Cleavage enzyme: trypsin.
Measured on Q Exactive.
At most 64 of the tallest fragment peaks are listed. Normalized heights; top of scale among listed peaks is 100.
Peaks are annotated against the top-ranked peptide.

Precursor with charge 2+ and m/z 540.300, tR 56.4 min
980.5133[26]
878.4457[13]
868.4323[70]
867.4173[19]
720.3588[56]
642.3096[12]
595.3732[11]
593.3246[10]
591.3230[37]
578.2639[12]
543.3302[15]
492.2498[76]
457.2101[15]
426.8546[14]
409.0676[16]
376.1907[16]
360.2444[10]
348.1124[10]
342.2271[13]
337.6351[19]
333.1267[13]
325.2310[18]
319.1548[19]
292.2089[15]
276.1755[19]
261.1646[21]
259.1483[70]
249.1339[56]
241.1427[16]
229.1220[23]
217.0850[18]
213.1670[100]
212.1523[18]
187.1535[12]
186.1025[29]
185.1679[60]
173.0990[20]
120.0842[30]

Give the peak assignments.
213.1670 [b2], 492.2498 [y4], 259.1483 [y2-NH3], 185.1679 [a2], 720.3588 [y6], 591.3230 [y5], 120.0842 [Imm-F], 980.5133 [y8], 229.1220 [int(EV)], 261.1646 [int(LF)], 276.1755 [y2], 867.4173 [y7], 217.0850 [int(SE)], 376.1907 [int(FEV)], 342.2271 [b3-H2O], 360.2444 [b3]

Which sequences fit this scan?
{"VLFEVSETR": "almost certain, 99%"}

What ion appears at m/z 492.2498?
m/z: 492.2498 | Ion: y4 | Description: the last 4 residues (SETR), charge 1+

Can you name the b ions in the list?
b2 and b3.

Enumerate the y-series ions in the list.
y2, y4, y5, y6, y7 and y8.